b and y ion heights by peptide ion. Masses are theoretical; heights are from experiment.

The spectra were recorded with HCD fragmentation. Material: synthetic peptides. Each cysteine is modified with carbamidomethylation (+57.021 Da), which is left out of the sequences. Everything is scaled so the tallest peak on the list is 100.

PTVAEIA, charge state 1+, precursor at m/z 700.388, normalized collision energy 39
<pre>
199.1077 <82%> <b2>
203.1390 <12%> <y2>
298.1761 <76%> <b3>
369.2133 <72%> <b4>
403.2187 <2%> <y4>
498.2558 <100%> <b5>
611.3399 <11%> <b6>
</pre>

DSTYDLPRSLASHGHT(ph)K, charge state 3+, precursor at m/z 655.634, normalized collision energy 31
<pre>
147.1128 <20%> <y1>
203.0663 <65%> <b2>
304.1139 <30%> <b3>
522.2072 <18%> <y4>
635.8062 <24%> <y11++>
692.3483 <100%> <y12++>
749.8618 <62%> <y13++>
750.8575 <42%> <b14++>
831.3934 <85%> <y14++>
881.9172 <73%> <y15++>
</pre>

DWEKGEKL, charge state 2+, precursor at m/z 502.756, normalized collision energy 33
<pre>
132.1019 <39%> <y1>
260.1969 <43%> <y2>
287.6816 <1%> <y5++>
302.1135 <100%> <b2>
352.2029 <4%> <y6++>
431.1561 <16%> <b3>
437.2087 <11%> <b7++>
445.2425 <51%> <y7++>
446.2609 <22%> <y4>
559.2511 <2%> <b4>
574.3559 <36%> <y5>
616.2725 <5%> <b5>
703.3985 <50%> <y6>
745.3151 <18%> <b6>
873.4101 <7%> <b7>
889.4778 <1%> <y7>
</pre>

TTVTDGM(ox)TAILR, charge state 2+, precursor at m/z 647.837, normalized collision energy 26
<pre>
175.1190 <2%> <y1>
203.1026 <25%> <b2>
288.2030 <6%> <y2>
302.1711 <8%> <b3>
401.2871 <5%> <y3>
403.2187 <16%> <b4>
446.7315 <6%> <y8++>
472.3242 <2%> <y4>
497.2553 <48%> <y9++>
546.7896 <36%> <y10++>
573.3719 <6%> <y5>
597.3134 <2%> <y11++>
720.4073 <5%> <y6>
777.4287 <9%> <y7>
892.4557 <72%> <y8>
993.5034 <100%> <y9>
1092.5718 <26%> <y10>
</pre>

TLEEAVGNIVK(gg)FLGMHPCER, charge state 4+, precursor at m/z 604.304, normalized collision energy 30
<pre>
175.1190 <6%> <y1>
215.1390 <68%> <b2>
281.1261 <3%> <y4++>
344.1816 <11%> <b3>
349.6556 <6%> <y5++>
443.6866 <18%> <y7++>
463.5569 <5%> <y10+++>
473.2242 <5%> <b4>
496.5797 <16%> <y11+++>
500.2286 <13%> <y8++>
534.2744 <8%> <y12+++>
544.2613 <5%> <b5>
561.2449 <49%> <y4>
572.2887 <8%> <y13+++>
573.7628 <34%> <y9++>
591.2959 <26%> <y14+++>
618.6575 <4%> <b16+++>
624.3187 <20%> <y15+++>
643.3297 <6%> <b6>
647.9977 <20%> <y16+++>
691.0119 <9%> <y17+++>
694.8317 <64%> <y10++>
698.3039 <17%> <y5>
734.0261 <13%> <y18+++>
744.3660 <69%> <y11++>
800.9080 <26%> <y12++>
814.3941 <3%> <b8>
857.9294 <19%> <y13++>
858.9531 <6%> <b15++>
886.4402 <100%> <y14++>
927.4782 <11%> <b9>
935.9744 <24%> <y15++>
971.4929 <25%> <y16++>
999.4499 <9%> <y8>
1146.5183 <10%> <y9>
</pre>